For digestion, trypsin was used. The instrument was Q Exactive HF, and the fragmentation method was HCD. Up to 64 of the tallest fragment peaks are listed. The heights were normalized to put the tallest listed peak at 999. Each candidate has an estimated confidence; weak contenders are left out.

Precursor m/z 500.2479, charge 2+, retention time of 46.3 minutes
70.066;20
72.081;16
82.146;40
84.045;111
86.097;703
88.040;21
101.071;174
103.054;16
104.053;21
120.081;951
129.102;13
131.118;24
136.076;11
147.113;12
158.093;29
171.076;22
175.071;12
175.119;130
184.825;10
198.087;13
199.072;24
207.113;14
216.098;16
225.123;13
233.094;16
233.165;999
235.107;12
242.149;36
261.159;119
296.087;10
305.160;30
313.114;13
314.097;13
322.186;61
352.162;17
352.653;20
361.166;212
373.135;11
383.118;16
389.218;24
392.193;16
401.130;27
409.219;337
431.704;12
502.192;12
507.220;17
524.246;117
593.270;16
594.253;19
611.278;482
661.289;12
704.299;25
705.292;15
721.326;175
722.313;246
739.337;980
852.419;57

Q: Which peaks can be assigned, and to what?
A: 175.119 is y1 +R | 322.186 is y2 +F | 409.219 is y3 +S | 524.246 is y4 +D | 611.278 is y5 +S | 739.337 is y6 +Q | 852.419 is y7 +I | 261.159 is b2 +FI | 389.218 is b3 +Q | 158.093 is y1-NH3 | 305.160 is y2-NH3 | 392.193 is y3-NH3 | 507.220 is y4-NH3 | 593.270 is y5-H2O | 594.253 is y5-NH3 | 721.326 is y6-H2O | 722.313 is y6-NH3 | 361.166 is y6-H2O++ | 233.165 is a2 | 198.087 is internal QS-H2O | 207.113 is internal SF-CO | 216.098 is internal QS | 235.107 is internal SF | 242.149 is internal IQ | 84.045 is Imm-Q-NH3 | 86.097 is Imm-L/I | 88.040 is Imm-D | 101.071 is Imm-Q | 120.081 is Imm-F

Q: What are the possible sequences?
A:
1) FIQSDSFR 99%

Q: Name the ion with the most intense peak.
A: The ion observed at m/z 233.165 is a2. It represents the first 2 residues (FI), charge 1+, minus CO.

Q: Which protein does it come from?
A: 2-dehydro-3-deoxygluconokinase (PBR_1316, D8DWR0), residues 22 to 29.

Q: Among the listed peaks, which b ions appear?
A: b2 and b3.

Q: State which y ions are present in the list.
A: y1, y2, y3, y4, y5, y6 and y7.